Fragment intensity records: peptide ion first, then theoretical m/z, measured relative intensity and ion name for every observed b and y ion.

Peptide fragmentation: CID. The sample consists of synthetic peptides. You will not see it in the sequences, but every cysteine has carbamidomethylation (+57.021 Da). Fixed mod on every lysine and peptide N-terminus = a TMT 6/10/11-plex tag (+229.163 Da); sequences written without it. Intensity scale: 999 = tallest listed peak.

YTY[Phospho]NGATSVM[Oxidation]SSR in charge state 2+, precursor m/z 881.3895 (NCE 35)
262.151	20	y2
349.183	120	y3
393.234	230	b1
494.281	100	b2
496.218	160	y4
513.238	10	y10^2
595.287	80	y5
682.319	180	y6
685.276	20	y12^2
737.311	100	b3
783.367	300	y7
851.354	999	b4
854.404	500	y8
908.375	150	b5
911.425	549	y9
979.412	210	b6
1025.468	80	y10
1080.460	110	b7
1167.492	20	b8
1266.561	50	b9
1268.498	30	y11
1369.545	250	y12
1413.596	90	b10
1500.628	10	b11
1587.660	60	b12

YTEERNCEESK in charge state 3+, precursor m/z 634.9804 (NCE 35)
376.276	333	y1
393.234	111	b1
441.215	74	y5^2
454.737	222	b5^2
463.308	629	y2
494.281	185	b2
498.237	37	y6^2
511.759	111	b6^2
576.287	629	y7^2
591.774	222	b7^2
592.350	740	y3
623.324	999	b3
640.809	296	y8^2
656.295	333	b8^2
705.330	111	y9^2
721.393	740	y4
752.366	370	b4
755.854	407	y10^2
764.333	185	b10^2
881.424	111	y5
995.467	185	y6

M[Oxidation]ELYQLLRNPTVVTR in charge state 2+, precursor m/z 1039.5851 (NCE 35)
375.235	67	y3
474.303	67	y4
506.248	44	b2
619.332	67	b3
672.404	355	y6
730.423	111	y12^2
752.413	67	b10^2
782.396	22	b4
786.447	999	y7
802.937	67	b11^2
851.486	200	y14^2
852.471	67	b12^2
902.005	200	b13^2
910.454	89	b5
942.548	67	y8
952.529	200	b14^2
1023.538	89	b6
1136.622	22	b7
1168.716	22	y10
1292.723	89	b8
1296.775	22	y11
1406.766	133	b9
1459.838	22	y12
1572.922	67	y13
1703.935	22	b12
1803.004	22	b13
1904.051	133	b14

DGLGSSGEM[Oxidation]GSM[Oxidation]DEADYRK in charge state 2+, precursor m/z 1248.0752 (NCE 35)
695.440	999	y3
932.452	182	b8
1010.547	545	y6
1075.980	908	y18^2
1223.541	91	b11
1485.604	363	b13
1800.710	726	b16

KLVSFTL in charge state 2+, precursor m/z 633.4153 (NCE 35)
233.150	30	y2
443.810	410	b4^2
517.344	649	b5^2
567.868	999	b6^2
587.428	80	b1
700.512	50	b2
799.581	100	b3
886.613	40	b4
1033.681	40	b5

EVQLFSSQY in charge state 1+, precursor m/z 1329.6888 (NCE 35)
458.281	180	b2
586.340	699	b3
699.424	779	b4
744.356	10	y6
846.492	999	b5
872.415	20	y7
933.524	599	b6
971.483	20	y8
1020.556	310	b7
1148.615	819	b8

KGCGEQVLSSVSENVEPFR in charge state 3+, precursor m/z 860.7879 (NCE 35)
402.744	50	b3^2
419.240	280	y3
431.254	20	b4^2
495.776	270	b5^2
548.283	120	y4
559.805	999	b6^2
587.428	60	b1
609.339	989	b7^2
644.450	30	b2
647.351	60	y5
665.881	569	b8^2
709.397	230	b9^2
752.913	150	b10^2
761.394	180	y6
795.910	10	y14^2
802.448	210	b11^2
804.480	60	b3
845.964	80	b12^2
888.942	10	y16^2
890.437	110	y7
910.485	150	b13^2
967.506	200	b14^2
968.957	60	y17^2
977.469	509	y8
990.544	60	b5
1017.041	260	b15^2
1076.537	160	y9
1081.562	589	b16^2
1118.603	60	b6
1130.088	20	b17^2
1163.569	260	y10
1203.622	70	b18^2
1217.671	70	b7
1250.601	450	y11
1330.755	40	b8
1363.685	250	y12
1417.787	20	b9
1462.754	50	y13
1590.812	40	y14

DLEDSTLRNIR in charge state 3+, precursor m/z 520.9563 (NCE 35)
175.119	30	y1
288.203	10	y2
336.219	10	y5^2
345.197	40	b1
402.246	30	y3
430.259	999	y7^2
458.281	40	b2
487.773	140	y8^2
580.311	30	b8^2
587.324	90	b3
608.836	100	y10^2
637.333	90	b9^2
693.875	100	b10^2
702.351	549	b4
789.383	10	b5
890.430	10	b6

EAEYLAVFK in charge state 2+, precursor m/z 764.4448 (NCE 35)
359.213	280	b1
376.276	360	y1
430.250	220	b2
523.344	999	y2
559.292	739	b3
622.413	599	y3
693.450	879	y4
722.356	739	b4
806.534	539	y5
835.440	809	b5
906.477	979	b6
969.597	739	y6
1005.545	809	b7
1098.640	260	y7
1152.614	260	b8
1169.677	440	y8

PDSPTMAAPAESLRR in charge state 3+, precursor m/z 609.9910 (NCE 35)
175.119	30	y1
266.172	90	y4^2
331.220	10	y2
414.738	320	y7^2
442.250	380	b2
444.304	20	y3
450.257	80	y8^2
485.775	60	y9^2
529.282	80	b3
531.336	50	y4
551.295	40	y10^2
601.819	40	y11^2
650.346	80	y12^2
660.379	30	y5
693.862	999	y13^2
727.382	240	b5
731.416	40	y6
751.375	50	y14^2
827.427	460	b14^2
828.469	360	y7
858.423	130	b6
899.506	30	y8
929.460	140	b7
970.543	20	y9
1000.497	180	b8
1297.630	20	b11